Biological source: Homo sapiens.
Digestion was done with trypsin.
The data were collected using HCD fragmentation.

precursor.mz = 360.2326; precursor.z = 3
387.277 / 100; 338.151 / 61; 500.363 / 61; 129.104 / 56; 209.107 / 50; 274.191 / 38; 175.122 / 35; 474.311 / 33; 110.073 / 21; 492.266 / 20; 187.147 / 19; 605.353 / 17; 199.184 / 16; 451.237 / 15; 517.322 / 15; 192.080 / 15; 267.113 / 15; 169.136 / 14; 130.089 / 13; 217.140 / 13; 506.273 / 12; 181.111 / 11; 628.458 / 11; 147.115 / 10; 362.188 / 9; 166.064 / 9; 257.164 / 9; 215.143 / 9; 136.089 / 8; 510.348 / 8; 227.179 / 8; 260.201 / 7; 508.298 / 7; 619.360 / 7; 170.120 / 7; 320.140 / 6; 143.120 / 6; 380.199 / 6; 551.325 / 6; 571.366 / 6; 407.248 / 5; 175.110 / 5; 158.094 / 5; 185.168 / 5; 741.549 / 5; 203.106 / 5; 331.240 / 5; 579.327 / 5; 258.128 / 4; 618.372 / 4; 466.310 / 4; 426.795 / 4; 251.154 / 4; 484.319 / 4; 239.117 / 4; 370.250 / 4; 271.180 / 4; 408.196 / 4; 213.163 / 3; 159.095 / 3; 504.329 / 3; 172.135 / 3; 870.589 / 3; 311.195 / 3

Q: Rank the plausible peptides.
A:
1. AHELKLLVR (0.99)

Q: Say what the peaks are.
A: 387.277: y3, 338.151: b3, 500.363: y4, 209.107: b2, 274.191: y2, 175.122: y1, 110.073: imm H, 199.184: int LL-CO, 451.237: b4, 267.113: int HE, 181.111: a2, 628.458: y5, 362.188: int HEL-H2O, 257.164: y2-NH3, 227.179: int LL, 508.298: int HELK, 320.140: b3-H2O, 380.199: int HEL, 158.094: y1-NH3, 185.168: int LV-CO, 741.549: y6, 426.795: y7-H2O²⁺, 484.319: int ELKL, 239.117: int HE-CO, 370.250: y3-NH3, 213.163: int LV, 504.329: y8²⁺, 870.589: y7

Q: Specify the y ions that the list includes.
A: y1, y2, y3, y4, y5, y6, y7 and y8.

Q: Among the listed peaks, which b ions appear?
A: b2, b3 and b4.

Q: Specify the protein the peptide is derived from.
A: C2 domain-containing protein 2 (C2CD2, Q9Y426), residues 260 to 268.

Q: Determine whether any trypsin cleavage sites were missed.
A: Yes: after K5 (1 in all).